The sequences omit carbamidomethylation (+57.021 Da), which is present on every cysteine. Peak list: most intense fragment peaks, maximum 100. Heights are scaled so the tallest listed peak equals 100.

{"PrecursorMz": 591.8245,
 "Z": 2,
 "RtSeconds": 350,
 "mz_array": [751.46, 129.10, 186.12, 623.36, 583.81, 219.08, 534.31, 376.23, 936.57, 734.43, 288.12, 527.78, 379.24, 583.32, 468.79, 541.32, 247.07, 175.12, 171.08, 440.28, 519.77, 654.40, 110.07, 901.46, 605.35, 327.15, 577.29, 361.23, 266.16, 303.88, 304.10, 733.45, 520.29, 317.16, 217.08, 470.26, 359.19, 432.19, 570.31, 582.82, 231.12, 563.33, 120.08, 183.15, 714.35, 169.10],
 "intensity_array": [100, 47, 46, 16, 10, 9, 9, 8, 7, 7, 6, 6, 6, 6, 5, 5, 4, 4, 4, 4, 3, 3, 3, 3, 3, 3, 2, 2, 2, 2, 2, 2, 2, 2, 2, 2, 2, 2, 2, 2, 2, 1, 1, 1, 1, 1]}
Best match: DMGKPITHRK
Confidence in the match: confident
PTMs: none; Elemental formula: C50H87N17O14S; Calculated mass: 1181.6339 Da; Mass error: +0.5 ppm; Explained intensity: 76%; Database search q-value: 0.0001; From protein: Netrin-1 (NTN1, O95631); Residues: 390-399; Species: Homo sapiens
Matched peaks:
* 440.28 = y(3)
* 541.32 = y(4)
* 654.40 = y(5)
* 751.46 = y(6)
* 376.23 = y(6)^2+
* 936.57 = y(8)
* 468.79 = y(8)^2+
* 534.31 = y(9)^2+
* 247.07 = b(2)
* 304.10 = b(3)
* 432.19 = b(4)
* 129.10 = y(1)-18
* 733.45 = y(6)-18
* 734.43 = y(6)-17
* 219.08 = a(2)
* 582.82 = prec-18^2+
* 583.32 = prec-17^2+
* 186.12 = int. GK
* 317.16 = int. MGK
* 605.35 = int. PITHR
* 110.07 = immonium H

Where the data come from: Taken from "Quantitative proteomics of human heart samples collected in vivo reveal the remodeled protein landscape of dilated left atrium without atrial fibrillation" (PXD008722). Biological source: Homo sapiens. Experimental condition: material: right atrium biopsy; clinical group: mitral valve regurgitation; fraction: 10. Enzyme: trypsin. Run on Q Exactive, fragmented with HCD.